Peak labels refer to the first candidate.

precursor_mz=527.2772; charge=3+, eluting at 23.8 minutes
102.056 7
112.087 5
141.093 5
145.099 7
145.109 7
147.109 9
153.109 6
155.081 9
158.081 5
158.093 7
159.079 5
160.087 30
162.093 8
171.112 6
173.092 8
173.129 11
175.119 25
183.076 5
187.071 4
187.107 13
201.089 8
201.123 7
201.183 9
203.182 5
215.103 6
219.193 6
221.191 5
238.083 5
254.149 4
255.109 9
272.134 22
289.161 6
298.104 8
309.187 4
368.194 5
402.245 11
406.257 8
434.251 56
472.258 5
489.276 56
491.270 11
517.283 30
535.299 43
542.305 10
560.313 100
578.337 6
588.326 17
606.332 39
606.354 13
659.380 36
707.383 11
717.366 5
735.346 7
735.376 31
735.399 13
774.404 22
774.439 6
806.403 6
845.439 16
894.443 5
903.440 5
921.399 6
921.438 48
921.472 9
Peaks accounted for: y1+ = 175.119, y2+ = 289.161, y3+ = 402.245, y4+ = 489.276, y5+ = 560.313, y6+ = 659.380, y7+ = 774.404, y8+ = 845.439, b1+ = 434.251, b2+ = 535.299, b3+ = 606.332, b4+ = 735.376, b5+ = 806.403, b6+ = 921.438, y1-NH3+ = 158.093, y2-NH3+ = 272.134, y5-H2O+ = 542.305, b2-H2O+ = 517.283, b3-H2O+ = 588.326, b4-H2O+ = 717.366, b6-H2O+ = 903.440, a1+ = 406.257, a3+ = 578.337, a4+ = 707.383, internal TA-H2O = 155.081, internal VA = 171.112, internal TA = 173.092, internal AD = 187.071, internal DV-CO = 187.107, internal SL = 201.123, internal DV = 215.103, immonium R-NH3 = 112.087
First choice: (itraq8)-ETAEADVASLNR
Match confidence: firm
Modifications: an iTRAQ 8-plex tag on the N-terminus
Elemental formula: C58[13C]7H110N19[15N]O25
Organism: Mus musculus
Residues whose order the peaks leave open: none

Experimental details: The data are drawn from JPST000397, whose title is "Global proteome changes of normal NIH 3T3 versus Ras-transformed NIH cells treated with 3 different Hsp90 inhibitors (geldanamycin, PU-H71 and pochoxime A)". The sample was prepared from Mus musculus. Sample details: material: cultured fibroblast cells; time: 24 h treatment; medium: DMEM with 10% fetal bovine serum; mixed in run: normal NIH-3T3 and Ras-transformed NIH-3T3 cells treated with vehicle (DMSO), geldanamycin, PU-H71 or pochoxime A. Protein digestion was performed with trypsin. Instrument: TripleTOF 5600.